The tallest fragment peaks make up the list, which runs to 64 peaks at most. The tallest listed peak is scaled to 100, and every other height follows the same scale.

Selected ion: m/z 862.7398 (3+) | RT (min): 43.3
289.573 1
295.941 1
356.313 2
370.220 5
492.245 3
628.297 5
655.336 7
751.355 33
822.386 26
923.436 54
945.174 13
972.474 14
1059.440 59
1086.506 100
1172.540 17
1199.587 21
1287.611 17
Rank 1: RAAAPAGC[+57.0215]C[+57.0215]SGIQSLYTAASTTTDR
Certainty: highly likely
Error: +0.5 ppm; Intensity explained: 84%
Peaks accounted for:
492.25	y4
751.36	y7
822.39	y8
923.44	y9
1086.51	y10
1199.59	y11
370.22	b4
1059.44	b11
1172.54	b12

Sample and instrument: Proteins were proteolysed with trypsin. Spectra were acquired on Q Exactive.